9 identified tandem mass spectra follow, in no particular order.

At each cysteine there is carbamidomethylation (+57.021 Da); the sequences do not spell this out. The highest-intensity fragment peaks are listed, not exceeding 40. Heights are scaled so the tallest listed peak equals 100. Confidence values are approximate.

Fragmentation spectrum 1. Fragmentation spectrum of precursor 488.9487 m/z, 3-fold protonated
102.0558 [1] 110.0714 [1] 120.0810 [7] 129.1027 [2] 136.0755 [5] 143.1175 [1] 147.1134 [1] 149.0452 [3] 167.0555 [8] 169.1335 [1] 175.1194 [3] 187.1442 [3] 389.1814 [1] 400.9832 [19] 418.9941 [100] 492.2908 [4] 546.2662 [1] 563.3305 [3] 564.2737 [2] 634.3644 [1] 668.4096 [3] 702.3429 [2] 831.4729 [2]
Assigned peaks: 175.12 -> y1 +R, 492.29 -> y4 +GLF, 563.33 -> y5 +A, 634.36 -> y6 +A, 668.41 -> b6, 831.47 -> b7 +Y, 120.08 -> b2-NH3++, 102.06 -> E immonium, 136.08 -> Y immonium
Putative peptide: VRLELGYAAGLFR, 90%
Mods: none | Mass error: -0.4 ppm

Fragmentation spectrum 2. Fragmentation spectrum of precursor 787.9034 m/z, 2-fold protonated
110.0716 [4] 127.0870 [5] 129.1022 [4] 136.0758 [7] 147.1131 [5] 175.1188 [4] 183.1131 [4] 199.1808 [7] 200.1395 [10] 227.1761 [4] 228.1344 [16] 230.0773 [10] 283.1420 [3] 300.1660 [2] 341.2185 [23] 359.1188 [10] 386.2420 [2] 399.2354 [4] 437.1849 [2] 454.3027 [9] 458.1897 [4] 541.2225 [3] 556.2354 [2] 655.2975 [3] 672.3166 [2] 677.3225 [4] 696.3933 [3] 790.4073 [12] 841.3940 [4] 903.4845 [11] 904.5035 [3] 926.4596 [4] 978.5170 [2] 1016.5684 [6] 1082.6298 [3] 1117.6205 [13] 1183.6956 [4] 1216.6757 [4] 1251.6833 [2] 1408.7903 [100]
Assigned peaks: 175.12 -> y1 +R, 677.32 -> y6, 790.41 -> y7 +I, 903.48 -> y8 +I, 1016.57 -> y9 +L, 1117.62 -> y10 +T, 1216.68 -> y11 +V, 230.08 -> b2 +ND, 359.12 -> b3 +E, 458.19 -> b4 +V, 672.32 -> b6 +TL, 541.22 -> b5-H2O, 655.30 -> b6-NH3, 341.22 -> int IIN, 454.30 -> int LIIN
Putative peptide: NDEVTLIINTTEGR, 99%
Mods: none | Mass error: -1.6 ppm | Protein: Carbamoyl phosphate synthase large chain (carB, P38100)

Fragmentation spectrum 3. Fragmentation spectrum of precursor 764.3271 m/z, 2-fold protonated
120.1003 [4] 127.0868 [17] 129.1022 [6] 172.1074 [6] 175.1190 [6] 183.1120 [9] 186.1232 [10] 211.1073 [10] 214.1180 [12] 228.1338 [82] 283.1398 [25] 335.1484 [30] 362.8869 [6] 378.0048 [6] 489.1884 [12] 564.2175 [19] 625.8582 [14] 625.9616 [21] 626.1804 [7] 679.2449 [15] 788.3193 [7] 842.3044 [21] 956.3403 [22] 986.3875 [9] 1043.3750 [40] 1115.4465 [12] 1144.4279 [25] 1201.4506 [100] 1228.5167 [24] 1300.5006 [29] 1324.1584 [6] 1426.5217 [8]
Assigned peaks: 175.12 -> y1 +R, 335.15 -> y2 +C, 564.22 -> y4 +ND, 679.24 -> y5 +D, 842.30 -> y6 +Y, 956.34 -> y7 +N, 1043.38 -> y8 +S, 1144.43 -> y9 +T, 1201.45 -> y10 +G, 228.13 -> b2 +IN, 211.11 -> b2-NH3, 186.12 -> int NV-CO, 214.12 -> int NV
Putative peptide: INVGTSNYDNDCR, 99%
Mods: only the fixed ones | Mass error: -1.5 ppm | Protein: Protease LasA (lasA, P14789)

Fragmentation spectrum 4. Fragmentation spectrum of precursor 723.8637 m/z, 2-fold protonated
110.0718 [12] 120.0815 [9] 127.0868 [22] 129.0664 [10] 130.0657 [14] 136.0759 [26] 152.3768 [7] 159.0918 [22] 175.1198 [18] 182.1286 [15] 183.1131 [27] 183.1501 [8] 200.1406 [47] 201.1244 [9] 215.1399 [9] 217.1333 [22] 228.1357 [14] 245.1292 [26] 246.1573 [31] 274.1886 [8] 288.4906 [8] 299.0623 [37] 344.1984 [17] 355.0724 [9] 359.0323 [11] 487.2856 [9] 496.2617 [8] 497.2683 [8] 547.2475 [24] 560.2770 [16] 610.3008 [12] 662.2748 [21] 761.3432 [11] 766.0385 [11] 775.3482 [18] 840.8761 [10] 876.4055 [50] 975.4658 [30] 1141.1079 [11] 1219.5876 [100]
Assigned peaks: 175.12 -> y1 +R, 246.16 -> y2 +A, 547.25 -> y5 +GED, 662.27 -> y6 +D, 775.35 -> y7 +I, 876.41 -> y8 +T, 975.47 -> y9 +V, 1219.59 -> y11 +PF, 610.30 -> y11++, 228.14 -> b2 +QV, 200.14 -> a2, 183.11 -> int VT-H2O, 201.12 -> int VT, 215.14 -> int TI, 217.13 -> int PF-CO, 245.13 -> int PF, 344.20 -> int VPF, 120.08 -> F immonium
Putative peptide: QVPFVTIDGEDAR, 99%
Mods: none | Mass error: -1.5 ppm

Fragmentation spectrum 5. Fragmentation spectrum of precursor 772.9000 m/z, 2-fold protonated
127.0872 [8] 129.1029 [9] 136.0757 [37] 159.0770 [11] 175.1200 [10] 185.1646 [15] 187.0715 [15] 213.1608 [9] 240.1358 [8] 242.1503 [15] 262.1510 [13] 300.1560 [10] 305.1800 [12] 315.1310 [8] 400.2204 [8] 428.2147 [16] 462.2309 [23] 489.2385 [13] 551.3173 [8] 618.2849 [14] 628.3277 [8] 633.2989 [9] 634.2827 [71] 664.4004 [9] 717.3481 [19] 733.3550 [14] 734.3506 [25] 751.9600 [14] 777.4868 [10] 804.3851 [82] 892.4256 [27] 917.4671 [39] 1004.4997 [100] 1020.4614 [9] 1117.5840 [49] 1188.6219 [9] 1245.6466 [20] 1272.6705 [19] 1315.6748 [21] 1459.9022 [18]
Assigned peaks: 175.12 -> y1 +R, 489.24 -> y4 +AEN, 618.28 -> y5 +E, 717.35 -> y6 +V, 804.39 -> y7 +S, 917.47 -> y8 +L, 1004.50 -> y9 +S, 1117.58 -> y10 +L, 1188.62 -> y11 +A, 1245.65 -> y12 +G, 187.07 -> b2 +GE, 300.16 -> b3 +L, 428.21 -> b5 +GA, 628.33 -> b7 +LS, 159.08 -> a2, 400.22 -> a5, 242.15 -> int LGA, 315.13 -> int AEN
Putative peptide: GELGALSLSVEAENR, 99%
Mods: none | Mass error: +0.8 ppm | Protein: Transcriptional activator protein LasR (lasR, P25084)

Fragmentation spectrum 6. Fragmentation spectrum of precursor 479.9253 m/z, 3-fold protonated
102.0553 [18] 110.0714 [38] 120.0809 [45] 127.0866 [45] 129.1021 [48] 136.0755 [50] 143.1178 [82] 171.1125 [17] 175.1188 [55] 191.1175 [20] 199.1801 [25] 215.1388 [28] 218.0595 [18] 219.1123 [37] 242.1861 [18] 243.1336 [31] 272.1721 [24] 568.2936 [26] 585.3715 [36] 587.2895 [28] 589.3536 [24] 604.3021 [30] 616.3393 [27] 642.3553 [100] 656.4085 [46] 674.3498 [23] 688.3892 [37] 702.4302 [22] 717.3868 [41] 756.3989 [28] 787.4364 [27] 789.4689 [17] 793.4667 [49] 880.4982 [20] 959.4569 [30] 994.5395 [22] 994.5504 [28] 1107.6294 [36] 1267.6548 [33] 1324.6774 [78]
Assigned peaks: 175.12 -> y1 +R, 272.17 -> y2 +P, 585.37 -> y5 +SLL, 656.41 -> y6 +A, 793.47 -> y7 +H, 880.50 -> y8 +S, 994.54 -> y9 +N, 1107.63 -> y10 +I, 1267.65 -> y11 +C, 1324.68 -> y12 +G, 171.11 -> b2 +LG, 143.12 -> a2, 110.07 -> H immonium
Putative peptide: LGCINSHASLLPR, 99%
Mods: only the fixed ones | Mass error: -1.2 ppm | Protein: Methionyl-tRNA formyltransferase (fmt, O85732)

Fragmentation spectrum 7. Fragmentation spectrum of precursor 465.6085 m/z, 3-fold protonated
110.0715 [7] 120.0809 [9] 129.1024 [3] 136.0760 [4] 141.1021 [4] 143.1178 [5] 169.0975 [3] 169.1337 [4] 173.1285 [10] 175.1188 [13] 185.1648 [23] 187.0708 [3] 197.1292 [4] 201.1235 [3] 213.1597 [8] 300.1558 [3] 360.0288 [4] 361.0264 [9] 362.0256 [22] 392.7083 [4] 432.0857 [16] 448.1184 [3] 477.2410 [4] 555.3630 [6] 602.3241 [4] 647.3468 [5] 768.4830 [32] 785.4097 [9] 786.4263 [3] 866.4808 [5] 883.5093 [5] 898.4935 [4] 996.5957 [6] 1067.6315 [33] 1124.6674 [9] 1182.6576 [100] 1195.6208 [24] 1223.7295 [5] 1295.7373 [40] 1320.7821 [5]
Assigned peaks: 175.12 -> y1 +R, 555.36 -> y5, 768.48 -> y7 +GR, 883.51 -> y8 +D, 996.60 -> y9 +L, 1067.63 -> y10 +A, 1182.66 -> y11 +D, 1295.74 -> y12 +L, 213.16 -> b2 +VL, 866.48 -> y8-NH3, 185.16 -> a2, 187.07 -> int DA, 300.16 -> int LDA
Putative peptide: VLDALDGRPLVAR, 99%
Mods: none | Mass error: -0.3 ppm

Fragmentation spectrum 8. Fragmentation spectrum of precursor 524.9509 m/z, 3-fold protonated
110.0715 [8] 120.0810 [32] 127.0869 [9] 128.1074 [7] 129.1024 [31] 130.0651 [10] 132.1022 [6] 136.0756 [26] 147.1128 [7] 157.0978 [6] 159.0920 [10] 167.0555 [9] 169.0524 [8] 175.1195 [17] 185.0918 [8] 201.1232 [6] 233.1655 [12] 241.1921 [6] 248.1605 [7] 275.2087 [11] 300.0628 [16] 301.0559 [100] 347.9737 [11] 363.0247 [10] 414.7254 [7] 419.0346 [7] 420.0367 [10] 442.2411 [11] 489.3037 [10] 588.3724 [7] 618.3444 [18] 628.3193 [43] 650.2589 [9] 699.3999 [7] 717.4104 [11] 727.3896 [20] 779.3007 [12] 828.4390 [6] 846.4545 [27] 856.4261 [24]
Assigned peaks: 147.11 -> y1 +K, 275.21 -> y2 +K, 618.34 -> y5 +DLD, 717.41 -> y6 +V, 846.45 -> y7 +E, 442.24 -> b4, 628.32 -> b5 +W, 727.39 -> b6 +V, 856.43 -> b7 +E, 129.10 -> y1-H2O, 699.40 -> y6-H2O, 828.44 -> y7-H2O, 414.73 -> y7-H2O++, 159.09 -> W immonium
Putative peptide: GRVEWVEVDLDKK, 99%
Mods: none | Mass error: +0.1 ppm | Protein: Small ribosomal subunit protein uS4 (rpsD, O52759)

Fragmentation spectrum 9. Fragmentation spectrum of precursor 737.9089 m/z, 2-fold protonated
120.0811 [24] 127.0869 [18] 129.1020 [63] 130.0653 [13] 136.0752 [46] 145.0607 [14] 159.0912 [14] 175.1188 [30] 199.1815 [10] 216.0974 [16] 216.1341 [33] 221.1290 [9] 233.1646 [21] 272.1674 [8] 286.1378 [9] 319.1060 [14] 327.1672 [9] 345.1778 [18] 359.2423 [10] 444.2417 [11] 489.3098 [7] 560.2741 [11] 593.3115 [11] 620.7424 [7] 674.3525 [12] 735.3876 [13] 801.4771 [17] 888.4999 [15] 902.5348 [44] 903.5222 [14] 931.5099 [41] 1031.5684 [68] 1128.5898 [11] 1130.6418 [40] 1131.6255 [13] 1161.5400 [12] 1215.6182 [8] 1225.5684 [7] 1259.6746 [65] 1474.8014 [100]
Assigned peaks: 175.12 -> y1 +R, 359.24 -> y3 +LA, 801.48 -> y7, 902.53 -> y8 +T, 1031.57 -> y9 +E, 1130.64 -> y10 +V, 1259.67 -> y11 +E, 216.13 -> b2 +SK, 345.18 -> b3 +E, 444.24 -> b4 +V, 327.17 -> b3-H2O, 1474.80 -> precursor
Putative peptide: SKEVETTIEVLAR, 99%
Mods: none | Mass error: -0.4 ppm

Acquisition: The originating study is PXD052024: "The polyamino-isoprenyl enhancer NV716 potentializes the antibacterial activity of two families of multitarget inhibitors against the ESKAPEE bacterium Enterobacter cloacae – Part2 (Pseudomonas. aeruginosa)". Organism of origin: Pseudomonas aeruginosa BWHPSA046. Lysate (1 mg/mL) incubated with CyC32yne 200 µM or DMSO overnight; click reaction with desthiobiotin-PEG3-azide; acetone precipitation; streptavidin enrichment; in-gel trypsin digestion; nanoLC-MS/MS on Q Exactive Plus (HCD). Protease used: trypsin. Run on Q Exactive Plus. Fragments with a clear isotope pattern were recalculated as singly charged ions.